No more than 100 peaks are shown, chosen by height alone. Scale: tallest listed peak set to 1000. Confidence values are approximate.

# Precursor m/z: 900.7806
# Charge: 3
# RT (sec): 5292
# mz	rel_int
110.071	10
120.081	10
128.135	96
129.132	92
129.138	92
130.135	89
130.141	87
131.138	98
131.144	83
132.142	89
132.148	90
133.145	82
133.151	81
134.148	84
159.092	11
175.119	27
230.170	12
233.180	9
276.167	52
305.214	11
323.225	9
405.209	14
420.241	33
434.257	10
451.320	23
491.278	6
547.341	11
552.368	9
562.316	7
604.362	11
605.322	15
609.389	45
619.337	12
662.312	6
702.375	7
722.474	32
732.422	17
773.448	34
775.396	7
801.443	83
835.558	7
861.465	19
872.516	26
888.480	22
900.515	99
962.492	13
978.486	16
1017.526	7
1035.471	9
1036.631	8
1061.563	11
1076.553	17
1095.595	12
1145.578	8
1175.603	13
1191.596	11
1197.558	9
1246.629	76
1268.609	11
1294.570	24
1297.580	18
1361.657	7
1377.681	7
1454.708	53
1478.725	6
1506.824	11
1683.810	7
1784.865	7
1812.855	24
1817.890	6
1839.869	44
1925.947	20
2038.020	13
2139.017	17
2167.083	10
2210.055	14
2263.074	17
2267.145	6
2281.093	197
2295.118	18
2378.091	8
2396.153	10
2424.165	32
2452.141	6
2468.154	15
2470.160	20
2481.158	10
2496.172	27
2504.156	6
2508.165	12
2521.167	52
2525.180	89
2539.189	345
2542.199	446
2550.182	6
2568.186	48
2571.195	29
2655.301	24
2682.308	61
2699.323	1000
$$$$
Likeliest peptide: [TMTpro]-DAAGLESQLQDTQELLQEETR, carrying a sodium ion in place of a proton (+21.982 Da) at an undetermined site
Conf.: highly likely
Source protein: Myosin-10 (Myh10, Q9JLT0)
Marked peaks: [(128.14, "tag reporter"), (129.13, "tag reporter"), (129.14, "tag reporter"), (130.14, "tag reporter"), (130.14, "tag reporter"), (131.14, "tag reporter"), (131.14, "tag reporter"), (132.14, "tag reporter"), (132.15, "tag reporter"), (133.15, "tag reporter"), (133.15, "tag reporter"), (134.15, "tag reporter"), (175.12, "y1"), (276.17, "y2"), (305.21, "intact tag"), (405.21, "y3"), (420.24, "b1"), (491.28, "b2"), (562.32, "b3"), (619.34, "b4"), (662.31, "y5"), (732.42, "b5"), (775.40, "y6"), (861.47, "b6"), (888.48, "y7"), (1017.53, "y8"), (1076.55, "b8"), (1145.58, "y9"), (1246.63, "y10"), (1454.71, "b11"), (1683.81, "b13"), (1784.87, "a14"), (1812.86, "b14"), (1839.87, "y15"), (1925.95, "b15"), (2139.02, "y18"), (2167.08, "b17"), (2210.06, "y19"), (2263.07, "y20-18"), (2281.09, "y20")]

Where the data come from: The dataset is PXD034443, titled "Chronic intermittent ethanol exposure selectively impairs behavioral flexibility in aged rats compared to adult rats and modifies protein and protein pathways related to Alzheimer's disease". Species of origin: Rattus norvegicus. Sample details: material: hippocampus; time: aged (70 weeks old at start); tmt mix: ethanol gavage and water gavage rats; fraction: 8. The enzyme used for digestion was trypsin. The peptides were measured on Q Exactive HF.